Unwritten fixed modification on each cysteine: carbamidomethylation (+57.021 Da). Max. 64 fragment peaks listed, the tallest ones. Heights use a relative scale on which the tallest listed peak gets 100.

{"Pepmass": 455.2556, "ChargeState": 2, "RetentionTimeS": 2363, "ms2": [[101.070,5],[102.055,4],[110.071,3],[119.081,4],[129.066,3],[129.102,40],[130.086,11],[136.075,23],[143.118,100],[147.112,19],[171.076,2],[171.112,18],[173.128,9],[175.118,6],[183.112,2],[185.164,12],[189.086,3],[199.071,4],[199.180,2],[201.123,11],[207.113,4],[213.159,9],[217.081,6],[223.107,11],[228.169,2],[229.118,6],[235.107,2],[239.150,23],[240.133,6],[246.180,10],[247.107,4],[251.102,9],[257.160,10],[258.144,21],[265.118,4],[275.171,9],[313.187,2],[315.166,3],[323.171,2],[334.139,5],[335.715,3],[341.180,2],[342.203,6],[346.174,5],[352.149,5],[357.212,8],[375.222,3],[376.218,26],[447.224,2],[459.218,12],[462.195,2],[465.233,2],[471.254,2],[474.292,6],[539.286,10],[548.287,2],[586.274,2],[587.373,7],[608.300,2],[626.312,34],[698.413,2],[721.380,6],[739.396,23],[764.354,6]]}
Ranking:
  GILSYTQK (99%)
Mods: none
Molecular formula: C41H68N10O13
Calculated monoisotopic mass: 908.4967 Da
Mass error: -0.1 ppm
Explained intensity: 69%
Backbone bonds with an ion: 6 of 7
Protein match: Oligopeptide/dipeptide ABC transporter, ATP-binding protein domain (HMPREF9195_01270, A0AA87NUN2)
Order not shown by the fragments: G1-I2
What each peak is: y1+ = 147.112 | y2+ = 275.171 | y3+ = 376.218 | y4+ = 539.286 | y5+ = 626.312 | y6+ = 739.396 | b2+ = 171.112 | y1-H2O+ = 129.102 | y1-NH3+ = 130.086 | y2-H2O+ = 257.160 | y2-NH3+ = 258.144 | y5-H2O+ = 608.300 | y6-H2O+ = 721.380 | a2+ = 143.118 | int LS-CO = 173.128 | int LS-H2O = 183.112 | int LS = 201.123 | int SY-CO = 223.107 | int YT-H2O = 247.107 | int SY = 251.102 | int YT = 265.118 | int SYT-H2O = 334.139 | int SYT = 352.149 | int LSYT = 465.233 | immonium Q = 101.070 | immonium Y = 136.075

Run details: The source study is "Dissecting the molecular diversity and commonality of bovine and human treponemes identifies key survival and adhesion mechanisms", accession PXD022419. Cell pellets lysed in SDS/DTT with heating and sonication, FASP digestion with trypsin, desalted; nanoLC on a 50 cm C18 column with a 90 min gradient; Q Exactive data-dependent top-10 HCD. Cleavage enzyme: trypsin. For these measurements the instrument was Q Exactive.